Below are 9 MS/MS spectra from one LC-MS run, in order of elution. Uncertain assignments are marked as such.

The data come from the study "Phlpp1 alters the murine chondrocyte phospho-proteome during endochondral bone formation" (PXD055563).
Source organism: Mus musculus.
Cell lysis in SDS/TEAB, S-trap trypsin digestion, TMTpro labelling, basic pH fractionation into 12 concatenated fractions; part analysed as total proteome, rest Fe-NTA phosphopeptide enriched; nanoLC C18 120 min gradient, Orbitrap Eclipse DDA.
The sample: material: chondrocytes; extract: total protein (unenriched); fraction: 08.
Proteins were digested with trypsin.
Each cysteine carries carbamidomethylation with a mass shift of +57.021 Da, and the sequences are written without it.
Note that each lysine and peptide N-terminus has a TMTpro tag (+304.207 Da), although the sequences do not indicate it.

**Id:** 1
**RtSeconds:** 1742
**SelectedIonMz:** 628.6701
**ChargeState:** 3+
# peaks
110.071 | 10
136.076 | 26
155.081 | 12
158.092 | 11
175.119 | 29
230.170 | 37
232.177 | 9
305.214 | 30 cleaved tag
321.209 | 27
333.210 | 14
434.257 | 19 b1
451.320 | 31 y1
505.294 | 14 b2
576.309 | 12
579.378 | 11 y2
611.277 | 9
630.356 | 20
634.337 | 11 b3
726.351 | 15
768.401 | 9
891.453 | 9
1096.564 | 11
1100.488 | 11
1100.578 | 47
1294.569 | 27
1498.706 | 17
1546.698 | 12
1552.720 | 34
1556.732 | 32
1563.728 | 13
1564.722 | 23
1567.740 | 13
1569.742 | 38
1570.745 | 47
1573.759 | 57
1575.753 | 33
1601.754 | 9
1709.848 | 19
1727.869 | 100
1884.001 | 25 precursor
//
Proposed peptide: EAERQEEEQK (fairly high)

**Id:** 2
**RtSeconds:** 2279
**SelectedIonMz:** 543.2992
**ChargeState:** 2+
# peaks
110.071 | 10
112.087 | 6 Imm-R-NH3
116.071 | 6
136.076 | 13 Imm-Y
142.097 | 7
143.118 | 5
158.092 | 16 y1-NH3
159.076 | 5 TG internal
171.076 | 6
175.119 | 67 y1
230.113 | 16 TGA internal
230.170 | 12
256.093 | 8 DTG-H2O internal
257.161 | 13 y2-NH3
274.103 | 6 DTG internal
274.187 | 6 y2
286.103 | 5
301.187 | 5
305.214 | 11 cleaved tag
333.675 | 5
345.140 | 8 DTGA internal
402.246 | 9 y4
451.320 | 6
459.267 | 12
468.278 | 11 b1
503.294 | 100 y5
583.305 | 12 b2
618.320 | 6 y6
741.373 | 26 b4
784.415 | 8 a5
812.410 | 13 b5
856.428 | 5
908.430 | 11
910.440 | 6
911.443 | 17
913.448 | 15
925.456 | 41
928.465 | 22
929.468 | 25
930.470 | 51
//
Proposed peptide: YDTGAVR (high)

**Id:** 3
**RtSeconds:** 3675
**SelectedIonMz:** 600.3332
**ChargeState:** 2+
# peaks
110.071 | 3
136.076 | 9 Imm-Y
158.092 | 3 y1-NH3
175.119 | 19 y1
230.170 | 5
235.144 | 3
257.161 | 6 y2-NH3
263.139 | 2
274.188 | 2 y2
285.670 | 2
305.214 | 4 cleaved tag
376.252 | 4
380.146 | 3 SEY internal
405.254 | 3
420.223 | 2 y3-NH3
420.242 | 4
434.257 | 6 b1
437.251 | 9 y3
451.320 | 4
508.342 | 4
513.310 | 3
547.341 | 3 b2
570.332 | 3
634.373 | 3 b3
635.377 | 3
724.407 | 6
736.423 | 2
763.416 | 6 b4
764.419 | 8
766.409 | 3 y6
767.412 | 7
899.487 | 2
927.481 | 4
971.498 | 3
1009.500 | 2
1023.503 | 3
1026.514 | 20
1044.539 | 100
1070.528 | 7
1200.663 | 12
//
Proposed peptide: ELSEYVR (high)

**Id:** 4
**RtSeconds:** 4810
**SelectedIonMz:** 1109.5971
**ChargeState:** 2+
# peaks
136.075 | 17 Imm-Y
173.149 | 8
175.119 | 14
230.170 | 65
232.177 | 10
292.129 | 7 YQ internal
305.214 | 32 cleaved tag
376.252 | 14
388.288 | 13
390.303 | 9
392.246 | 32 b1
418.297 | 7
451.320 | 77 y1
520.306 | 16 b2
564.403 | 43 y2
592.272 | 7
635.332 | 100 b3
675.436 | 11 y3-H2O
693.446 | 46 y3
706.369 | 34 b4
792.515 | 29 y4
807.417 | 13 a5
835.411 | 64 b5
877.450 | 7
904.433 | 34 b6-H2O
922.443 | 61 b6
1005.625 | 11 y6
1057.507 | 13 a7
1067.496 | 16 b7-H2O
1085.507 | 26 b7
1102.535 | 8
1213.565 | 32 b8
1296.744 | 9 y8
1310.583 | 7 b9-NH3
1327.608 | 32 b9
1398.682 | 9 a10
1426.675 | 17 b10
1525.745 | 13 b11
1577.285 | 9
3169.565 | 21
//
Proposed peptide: SQDAESYQNVVELK (high)

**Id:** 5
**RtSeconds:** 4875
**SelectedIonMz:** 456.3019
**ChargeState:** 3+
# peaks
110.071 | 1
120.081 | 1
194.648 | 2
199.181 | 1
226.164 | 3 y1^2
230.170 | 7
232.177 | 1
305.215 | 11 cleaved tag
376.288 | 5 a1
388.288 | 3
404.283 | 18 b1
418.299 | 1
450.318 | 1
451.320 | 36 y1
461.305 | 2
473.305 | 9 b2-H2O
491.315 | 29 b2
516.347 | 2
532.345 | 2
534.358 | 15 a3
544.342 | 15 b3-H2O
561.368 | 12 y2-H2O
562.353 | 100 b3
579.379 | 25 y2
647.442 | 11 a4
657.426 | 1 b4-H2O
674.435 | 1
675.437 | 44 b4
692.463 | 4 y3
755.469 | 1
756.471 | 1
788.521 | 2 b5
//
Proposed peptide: VSALIQK (fairly high)

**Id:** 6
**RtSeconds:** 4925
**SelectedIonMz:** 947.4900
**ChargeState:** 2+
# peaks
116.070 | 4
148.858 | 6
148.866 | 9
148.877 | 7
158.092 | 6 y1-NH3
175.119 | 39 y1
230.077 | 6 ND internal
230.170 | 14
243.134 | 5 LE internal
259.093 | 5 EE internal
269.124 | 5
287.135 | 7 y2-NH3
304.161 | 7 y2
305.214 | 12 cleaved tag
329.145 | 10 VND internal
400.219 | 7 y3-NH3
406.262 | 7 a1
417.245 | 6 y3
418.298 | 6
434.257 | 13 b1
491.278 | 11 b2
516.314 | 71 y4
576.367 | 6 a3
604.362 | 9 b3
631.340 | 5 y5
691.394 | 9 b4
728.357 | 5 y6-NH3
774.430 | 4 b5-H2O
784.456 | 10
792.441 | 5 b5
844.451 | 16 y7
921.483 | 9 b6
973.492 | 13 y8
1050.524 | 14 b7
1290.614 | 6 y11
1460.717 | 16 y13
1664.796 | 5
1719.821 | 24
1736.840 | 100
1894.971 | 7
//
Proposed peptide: EGLSTEEVNDVLER (high)

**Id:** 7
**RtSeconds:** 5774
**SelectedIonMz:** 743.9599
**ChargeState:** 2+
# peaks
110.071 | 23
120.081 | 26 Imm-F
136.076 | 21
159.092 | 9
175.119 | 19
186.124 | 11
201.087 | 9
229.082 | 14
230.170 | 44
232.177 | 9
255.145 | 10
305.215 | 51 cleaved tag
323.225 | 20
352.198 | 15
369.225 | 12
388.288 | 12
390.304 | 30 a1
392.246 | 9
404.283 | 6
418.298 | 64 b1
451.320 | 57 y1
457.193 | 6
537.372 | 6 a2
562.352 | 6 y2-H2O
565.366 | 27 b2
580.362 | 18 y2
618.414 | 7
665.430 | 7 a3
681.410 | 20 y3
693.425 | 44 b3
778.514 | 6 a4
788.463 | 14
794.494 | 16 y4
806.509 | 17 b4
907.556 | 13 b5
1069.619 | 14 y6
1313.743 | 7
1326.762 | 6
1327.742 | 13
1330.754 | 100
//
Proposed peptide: LFQLTEK (high)

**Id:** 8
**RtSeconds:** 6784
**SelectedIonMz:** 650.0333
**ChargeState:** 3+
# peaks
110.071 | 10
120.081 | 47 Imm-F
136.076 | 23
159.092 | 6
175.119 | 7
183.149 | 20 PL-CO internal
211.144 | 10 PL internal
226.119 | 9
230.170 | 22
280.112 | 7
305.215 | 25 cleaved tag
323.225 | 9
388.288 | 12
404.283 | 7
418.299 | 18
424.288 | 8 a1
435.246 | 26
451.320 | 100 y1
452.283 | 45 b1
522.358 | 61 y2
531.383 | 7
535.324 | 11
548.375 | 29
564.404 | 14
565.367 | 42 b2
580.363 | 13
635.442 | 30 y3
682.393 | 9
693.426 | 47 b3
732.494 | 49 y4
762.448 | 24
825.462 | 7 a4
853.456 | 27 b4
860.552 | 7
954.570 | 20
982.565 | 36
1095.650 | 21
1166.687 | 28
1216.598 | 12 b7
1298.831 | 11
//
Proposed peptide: FLQCFTDPLAK (high)

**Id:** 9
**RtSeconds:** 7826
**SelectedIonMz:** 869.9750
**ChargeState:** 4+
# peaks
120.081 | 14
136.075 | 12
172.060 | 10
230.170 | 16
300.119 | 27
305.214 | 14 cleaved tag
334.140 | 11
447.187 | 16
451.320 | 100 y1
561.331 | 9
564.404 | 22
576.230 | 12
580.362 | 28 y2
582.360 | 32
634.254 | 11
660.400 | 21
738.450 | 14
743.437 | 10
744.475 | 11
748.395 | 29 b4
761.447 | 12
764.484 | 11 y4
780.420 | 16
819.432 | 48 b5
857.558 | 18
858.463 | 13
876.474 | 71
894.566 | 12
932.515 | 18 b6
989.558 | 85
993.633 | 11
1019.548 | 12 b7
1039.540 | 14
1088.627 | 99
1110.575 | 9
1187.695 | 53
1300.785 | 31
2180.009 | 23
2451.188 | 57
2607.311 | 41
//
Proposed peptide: AAWDALSSAGPGAEGSTGPELLVLSALAEK (low)
Probable co-eluting peptide: GAQVTDIVVLVVAADDGVMK, charge 3, m/z 870.17; its peaks: b3 (561.331); y2 (582.360); b4 (660.400); y4 (738.450); b5 (761.447); b6 (876.474); b7 (989.558); y7 (1039.540); b8 (1088.627); y8 (1110.575); b9 (1187.695); b10 (1300.785)